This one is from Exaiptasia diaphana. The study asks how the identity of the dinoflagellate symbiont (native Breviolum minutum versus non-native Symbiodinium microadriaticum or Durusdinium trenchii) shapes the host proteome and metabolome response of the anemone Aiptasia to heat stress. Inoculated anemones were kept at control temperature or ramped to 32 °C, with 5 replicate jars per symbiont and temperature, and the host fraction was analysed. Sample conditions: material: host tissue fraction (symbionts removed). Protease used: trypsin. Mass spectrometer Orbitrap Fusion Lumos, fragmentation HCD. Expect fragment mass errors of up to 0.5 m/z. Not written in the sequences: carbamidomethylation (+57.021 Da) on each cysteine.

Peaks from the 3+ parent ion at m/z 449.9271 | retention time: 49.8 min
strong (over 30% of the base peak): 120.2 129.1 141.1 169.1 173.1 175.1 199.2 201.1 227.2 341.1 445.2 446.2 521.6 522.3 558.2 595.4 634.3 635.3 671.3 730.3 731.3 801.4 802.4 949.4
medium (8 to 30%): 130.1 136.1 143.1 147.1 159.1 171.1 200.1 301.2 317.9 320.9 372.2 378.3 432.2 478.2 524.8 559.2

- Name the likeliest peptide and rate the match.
  1. VTVVSDIPFSKR: 0.99

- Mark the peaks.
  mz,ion
120.2,imm. F
173.1,a2
175.1,y1
201.1,b2
301.2,b6++
317.9,y5++
372.2,y3-H2O
432.2,y7++
524.8,y9++
634.3,y5
635.3,y5 isotope
949.4,y8